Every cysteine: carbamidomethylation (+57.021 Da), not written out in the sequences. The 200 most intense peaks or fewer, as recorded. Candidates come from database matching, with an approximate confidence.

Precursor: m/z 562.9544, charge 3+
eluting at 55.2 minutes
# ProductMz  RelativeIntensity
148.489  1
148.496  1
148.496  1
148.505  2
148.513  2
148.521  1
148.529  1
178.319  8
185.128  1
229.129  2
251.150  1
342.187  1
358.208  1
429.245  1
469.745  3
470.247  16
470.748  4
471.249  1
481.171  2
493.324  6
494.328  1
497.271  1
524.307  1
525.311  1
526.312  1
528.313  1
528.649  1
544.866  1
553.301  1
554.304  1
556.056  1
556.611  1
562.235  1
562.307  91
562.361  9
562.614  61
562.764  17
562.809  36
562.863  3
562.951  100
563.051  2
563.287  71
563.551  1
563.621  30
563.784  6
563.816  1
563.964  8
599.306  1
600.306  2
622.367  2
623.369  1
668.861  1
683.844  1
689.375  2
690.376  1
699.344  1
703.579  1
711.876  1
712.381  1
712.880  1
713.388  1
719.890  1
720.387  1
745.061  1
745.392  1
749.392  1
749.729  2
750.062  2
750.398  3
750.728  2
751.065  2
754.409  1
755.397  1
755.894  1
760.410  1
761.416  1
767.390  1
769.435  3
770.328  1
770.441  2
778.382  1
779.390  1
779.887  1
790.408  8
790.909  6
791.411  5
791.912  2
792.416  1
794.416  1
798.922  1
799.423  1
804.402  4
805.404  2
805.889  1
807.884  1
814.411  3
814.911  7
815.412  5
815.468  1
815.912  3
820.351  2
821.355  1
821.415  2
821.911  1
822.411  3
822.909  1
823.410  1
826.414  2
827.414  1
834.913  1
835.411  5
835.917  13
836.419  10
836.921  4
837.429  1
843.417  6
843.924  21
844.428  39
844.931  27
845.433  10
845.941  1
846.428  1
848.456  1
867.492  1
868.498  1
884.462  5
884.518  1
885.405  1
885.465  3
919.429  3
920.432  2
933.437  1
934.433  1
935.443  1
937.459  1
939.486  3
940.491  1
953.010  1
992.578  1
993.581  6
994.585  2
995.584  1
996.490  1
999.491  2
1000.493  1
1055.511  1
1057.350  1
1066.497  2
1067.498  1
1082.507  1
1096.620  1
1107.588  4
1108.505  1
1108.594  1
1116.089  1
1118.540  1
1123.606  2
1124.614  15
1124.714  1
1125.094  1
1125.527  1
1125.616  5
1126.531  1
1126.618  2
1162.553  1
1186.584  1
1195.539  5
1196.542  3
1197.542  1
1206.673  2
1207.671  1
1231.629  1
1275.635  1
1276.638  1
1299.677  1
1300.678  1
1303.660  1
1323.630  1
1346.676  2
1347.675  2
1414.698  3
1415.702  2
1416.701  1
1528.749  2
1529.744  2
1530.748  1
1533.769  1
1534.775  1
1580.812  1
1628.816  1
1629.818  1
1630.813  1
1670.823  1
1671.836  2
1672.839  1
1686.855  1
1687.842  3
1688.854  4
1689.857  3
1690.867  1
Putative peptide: HIPKEFDDYIANPK (confident)
Mods: none
Precursor mass error: +0.0 ppm
Explained intensity: 41%
Bond coverage: 12 of 13
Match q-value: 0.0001
Observed mass: 1685.841 Da
Annotated peaks: [(562.951, "p³⁺"), (563.287, "p³⁺ iso1"), (844.428, "p²⁺ iso1"), (563.621, "p³⁺ iso2"), (844.931, "p²⁺ iso2"), (843.924, "p²⁺"), (845.433, "p²⁺ iso3"), (493.324, "c4"), (884.462, "c7"), (1195.539, "z10"), (804.402, "z7"), (1196.542, "z10+H"), (769.435, "c6"), (919.429, "z8"), (885.465, "c7 iso1"), (1066.497, "z9"), (770.441, "c6 iso1"), (622.367, "c5"), (1347.675, "c11 iso1"), (689.375, "z6"), (805.404, "z7+H"), (1346.676, "c11"), (999.491, "c8"), (920.432, "z8+H"), (1162.553, "c9"), (494.328, "c4 iso1"), (1000.493, "c8 iso1"), (1323.630, "z11"), (358.208, "y3"), (251.150, "b2"), (1533.769, "z13"), (935.443, "y8"), (1275.635, "c10"), (1067.498, "z9+H"), (1197.542, "z10+H iso1"), (1534.775, "z13+H"), (1686.855, "p"), (429.245, "y4"), (767.390, "z13²⁺"), (779.390, "c13²⁺"), (1082.507, "y9"), (1276.638, "c10 iso1"), (623.369, "c5 iso1"), (690.376, "z6 iso1"), (779.887, "c13²⁺ iso1"), (342.187, "z3")]

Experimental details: The study asks whether a non-polymerizing form of uromodulin that keeps the external hydrophobic patch (THP+EHP) exists in urine and serum. Uromodulin was immunoprecipitated from human urine (after removing polymerizing THP) or from serum and digested with trypsin or chymotrypsin to map its C terminus by LC-MS/MS with different fragmentation modes. The digesting enzyme was trypsin. Fragmentation = EThcD.